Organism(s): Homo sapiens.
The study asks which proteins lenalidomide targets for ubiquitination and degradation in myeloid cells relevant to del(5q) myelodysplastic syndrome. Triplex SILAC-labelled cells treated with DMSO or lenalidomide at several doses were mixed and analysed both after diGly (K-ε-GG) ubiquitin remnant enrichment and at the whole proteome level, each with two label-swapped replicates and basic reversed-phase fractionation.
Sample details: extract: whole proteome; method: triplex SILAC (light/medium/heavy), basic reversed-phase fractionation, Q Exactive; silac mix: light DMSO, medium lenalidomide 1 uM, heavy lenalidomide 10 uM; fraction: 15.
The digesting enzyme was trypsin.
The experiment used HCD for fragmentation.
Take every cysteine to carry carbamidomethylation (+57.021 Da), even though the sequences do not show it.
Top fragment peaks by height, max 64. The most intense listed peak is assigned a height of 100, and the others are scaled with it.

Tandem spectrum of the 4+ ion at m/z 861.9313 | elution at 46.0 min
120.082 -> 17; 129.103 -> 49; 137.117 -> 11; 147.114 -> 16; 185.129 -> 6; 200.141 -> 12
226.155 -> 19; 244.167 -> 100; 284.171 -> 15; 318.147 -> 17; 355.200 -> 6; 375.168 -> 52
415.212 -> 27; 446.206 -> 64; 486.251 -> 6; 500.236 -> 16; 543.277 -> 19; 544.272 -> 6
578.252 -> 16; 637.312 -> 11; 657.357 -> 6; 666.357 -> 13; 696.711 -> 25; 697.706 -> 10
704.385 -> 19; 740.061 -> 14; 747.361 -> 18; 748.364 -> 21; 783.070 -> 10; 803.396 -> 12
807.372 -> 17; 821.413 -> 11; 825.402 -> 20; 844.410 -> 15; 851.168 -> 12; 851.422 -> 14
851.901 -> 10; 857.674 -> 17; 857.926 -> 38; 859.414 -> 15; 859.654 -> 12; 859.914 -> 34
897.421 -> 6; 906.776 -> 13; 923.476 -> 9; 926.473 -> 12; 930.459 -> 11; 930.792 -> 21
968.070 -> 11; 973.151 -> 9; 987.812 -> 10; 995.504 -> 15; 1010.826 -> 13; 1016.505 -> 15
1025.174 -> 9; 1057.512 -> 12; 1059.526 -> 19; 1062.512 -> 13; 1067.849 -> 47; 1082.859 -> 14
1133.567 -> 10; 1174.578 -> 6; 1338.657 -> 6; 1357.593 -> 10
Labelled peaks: y1 = 147.11, y2 = 244.17, y19+++ = 696.71, y24+++ = 906.78, y25+++ = 930.46, y26+++ = 973.15, b2 = 200.14, b12 = 1357.59, b29+++ = 1067.85, y1-H2O = 129.10, y2-H2O = 226.16, y3-H2O = 355.20, prec-NH3++++ = 857.67, prec-NH3++++ isotope = 857.93, y25+++ isotope = 930.79
Call: AKAEQQAQEDEEPEWRGGAVQPPRDGVLEPK
How sure: weak
Precursor neutral mass: 3443.696 Da